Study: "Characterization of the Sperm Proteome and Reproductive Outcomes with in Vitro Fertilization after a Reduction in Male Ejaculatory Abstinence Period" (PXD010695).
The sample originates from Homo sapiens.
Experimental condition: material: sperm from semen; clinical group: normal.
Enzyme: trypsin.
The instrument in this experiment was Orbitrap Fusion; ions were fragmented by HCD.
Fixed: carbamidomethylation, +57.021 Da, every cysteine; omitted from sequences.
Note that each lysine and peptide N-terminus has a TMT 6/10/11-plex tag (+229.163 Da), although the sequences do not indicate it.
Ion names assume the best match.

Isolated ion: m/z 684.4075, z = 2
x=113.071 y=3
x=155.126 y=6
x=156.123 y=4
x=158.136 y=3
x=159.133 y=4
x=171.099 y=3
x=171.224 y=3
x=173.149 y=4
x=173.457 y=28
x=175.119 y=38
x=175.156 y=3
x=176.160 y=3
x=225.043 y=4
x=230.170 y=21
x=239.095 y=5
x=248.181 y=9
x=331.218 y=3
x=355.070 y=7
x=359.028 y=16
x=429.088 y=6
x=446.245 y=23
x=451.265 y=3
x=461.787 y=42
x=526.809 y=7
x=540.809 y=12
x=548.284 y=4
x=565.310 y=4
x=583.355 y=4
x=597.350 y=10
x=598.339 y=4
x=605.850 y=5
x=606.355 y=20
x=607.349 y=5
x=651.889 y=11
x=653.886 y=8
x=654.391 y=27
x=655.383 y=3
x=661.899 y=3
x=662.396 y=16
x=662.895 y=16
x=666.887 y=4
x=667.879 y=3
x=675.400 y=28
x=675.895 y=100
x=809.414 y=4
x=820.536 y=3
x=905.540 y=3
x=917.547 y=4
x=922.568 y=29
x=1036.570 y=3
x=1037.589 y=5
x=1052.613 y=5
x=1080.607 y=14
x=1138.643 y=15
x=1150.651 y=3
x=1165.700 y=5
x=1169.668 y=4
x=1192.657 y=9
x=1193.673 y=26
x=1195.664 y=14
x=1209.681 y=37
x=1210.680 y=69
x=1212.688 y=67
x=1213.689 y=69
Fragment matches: 175.119 [y1+] | 451.265 [y3+] | 565.310 [y4+] | 922.568 [y5+] | 461.787 [y5++] | 1037.589 [y6+] | 331.218 [b1+] | 446.245 [b2+] | 917.547 [b4+] | 1080.607 [b5+] | 540.809 [b5++] | 597.350 [b6++] | 548.284 [y4-NH3+] | 905.540 [y5-NH3+] | 1052.613 [a5+] | 675.400 [precursor-H2O++] | 675.895 [precursor-NH3++] | 230.170 [intact tag]
Interpretation: TDKNYIR 99%
Modified residues: only the fixed ones
Chemical formula: C55[13C]8H104N14[15N]2O17
Error: +2.2 ppm
Share of listed intensity explained: 38%
Cleavages seen: 6 of 6
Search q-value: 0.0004
Precursor neutral mass: 1366.800 Da